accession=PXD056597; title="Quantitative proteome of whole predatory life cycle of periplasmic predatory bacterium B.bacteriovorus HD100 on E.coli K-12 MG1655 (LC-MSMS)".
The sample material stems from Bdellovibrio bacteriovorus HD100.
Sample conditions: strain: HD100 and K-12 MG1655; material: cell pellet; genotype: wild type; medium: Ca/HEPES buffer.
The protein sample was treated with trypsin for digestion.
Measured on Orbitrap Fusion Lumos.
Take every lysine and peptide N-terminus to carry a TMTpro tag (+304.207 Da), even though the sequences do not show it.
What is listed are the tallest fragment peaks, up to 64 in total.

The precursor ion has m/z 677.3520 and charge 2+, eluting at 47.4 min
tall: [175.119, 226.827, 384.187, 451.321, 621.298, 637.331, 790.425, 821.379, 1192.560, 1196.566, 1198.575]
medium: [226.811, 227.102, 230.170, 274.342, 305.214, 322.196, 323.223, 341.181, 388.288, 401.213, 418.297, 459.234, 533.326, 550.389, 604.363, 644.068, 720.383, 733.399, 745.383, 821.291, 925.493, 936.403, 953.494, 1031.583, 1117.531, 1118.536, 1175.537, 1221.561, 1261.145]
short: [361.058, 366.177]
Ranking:
* LDAEGYPER | secure, 99%
Chemical formula: C53[13C]7H93N13[15N]2O20; Matched intensity: 38%; Bond coverage: 7 of 8; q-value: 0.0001; Source protein: Uncharacterized protein (Bd2746, Q6MJM7); Neutral mass: 1352.689 Da; Order not shown by the fragments: P7-E8
Marked peaks: 821.379 y7; 621.298 y5; 175.119 y1; 384.187 y3-NH3; 790.425 b5; 533.326 b2; 953.494 b6; 305.214 whole tag; 401.213 y3; 936.403 y8; 925.493 a6; 418.297 b1; 604.363 b3; 733.399 b4